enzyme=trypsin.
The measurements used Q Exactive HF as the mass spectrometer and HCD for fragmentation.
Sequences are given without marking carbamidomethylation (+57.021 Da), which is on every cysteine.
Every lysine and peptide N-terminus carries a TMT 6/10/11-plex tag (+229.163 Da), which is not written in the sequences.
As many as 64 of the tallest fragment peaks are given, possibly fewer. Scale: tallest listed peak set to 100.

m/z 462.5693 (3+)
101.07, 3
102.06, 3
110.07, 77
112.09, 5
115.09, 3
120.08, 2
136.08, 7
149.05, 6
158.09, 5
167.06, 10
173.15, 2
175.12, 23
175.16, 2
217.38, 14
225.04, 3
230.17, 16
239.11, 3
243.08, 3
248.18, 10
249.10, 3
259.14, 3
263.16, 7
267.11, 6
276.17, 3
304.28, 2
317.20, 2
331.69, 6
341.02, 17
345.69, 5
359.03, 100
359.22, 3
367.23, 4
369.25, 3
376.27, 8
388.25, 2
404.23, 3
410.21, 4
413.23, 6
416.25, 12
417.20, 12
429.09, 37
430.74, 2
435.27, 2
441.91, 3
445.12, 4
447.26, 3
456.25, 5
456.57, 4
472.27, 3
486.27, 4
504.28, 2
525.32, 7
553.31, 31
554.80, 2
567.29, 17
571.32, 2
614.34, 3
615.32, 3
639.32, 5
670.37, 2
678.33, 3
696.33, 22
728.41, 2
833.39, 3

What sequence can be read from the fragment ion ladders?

The uncharged mass of the precursor at m/z 462.5693 (3+) is 1384.686 Da.

y ladder from the C-terminus, baseline water + proton = 19.018:
y1 175.12: +156.10 = R
y2 276.17: +101.05 = T
y3 404.23: +128.06 = Q
y4 567.29: +163.06 = Y
y5 696.33: +129.04 = E
y6 833.39: +137.06 = H
From the final y ion to the full peptide (MH+): 552.30 = possibly H + W, after taking off the terminal +229.16 (order not shown)

b-ion ladder, read starting at the N-terminus, from a single proton (1.007):
b1 416.25: +415.24 = W with the terminal +229.16
b2 553.31: +137.06 = H

Peptide match WHHEYQTR; calc. mass 1384.684 Da.

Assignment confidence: 99%
Assignments:
101.07,Imm-Q
102.06,Imm-E
110.07,Imm-H
112.09,Imm-R-17
136.08,Imm-Y
158.09,y1-17
175.12,y1
230.17,intact tag
239.11,int HE-28
249.10,int HE-18
259.14,y2-17
267.11,int HE
276.17,y2
345.69,b3(2+)
388.25,a1
404.23,y3
410.21,b4(2+)
416.25,b1
417.20,y6(2+)
525.32,a2
553.31,b2
567.29,y4
696.33,y5
833.39,y6